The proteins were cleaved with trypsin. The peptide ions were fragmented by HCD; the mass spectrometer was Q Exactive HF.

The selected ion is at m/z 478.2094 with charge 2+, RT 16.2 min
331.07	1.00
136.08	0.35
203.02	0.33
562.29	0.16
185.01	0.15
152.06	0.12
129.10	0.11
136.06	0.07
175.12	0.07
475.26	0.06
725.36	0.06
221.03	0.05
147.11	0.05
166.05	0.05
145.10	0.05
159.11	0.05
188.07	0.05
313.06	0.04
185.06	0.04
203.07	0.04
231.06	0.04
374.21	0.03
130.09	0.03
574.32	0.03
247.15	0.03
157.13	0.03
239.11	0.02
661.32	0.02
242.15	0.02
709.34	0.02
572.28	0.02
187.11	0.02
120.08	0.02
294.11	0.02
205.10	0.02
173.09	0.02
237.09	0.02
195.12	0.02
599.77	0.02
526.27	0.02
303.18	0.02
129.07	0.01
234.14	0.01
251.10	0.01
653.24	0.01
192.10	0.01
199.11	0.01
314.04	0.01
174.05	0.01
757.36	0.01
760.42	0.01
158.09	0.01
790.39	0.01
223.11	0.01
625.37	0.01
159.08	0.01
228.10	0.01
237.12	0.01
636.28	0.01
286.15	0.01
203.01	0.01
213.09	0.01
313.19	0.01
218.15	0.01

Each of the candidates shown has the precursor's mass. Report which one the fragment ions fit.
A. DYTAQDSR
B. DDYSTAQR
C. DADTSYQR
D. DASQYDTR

Answer: B
b and y ions matched to peaks: 1 for A, 8 for B, 3 for C and 1 for D.

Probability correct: 0.99
Ions assigned:
m/z 136.08: immonium Y
m/z 158.09: y1-NH3
m/z 175.12: y1
m/z 203.07: a2
m/z 231.06: b2
m/z 286.15: y2-NH3
m/z 303.18: y2
m/z 374.21: y3
m/z 475.26: y4
m/z 562.29: y5
m/z 653.24: b6
m/z 725.36: y6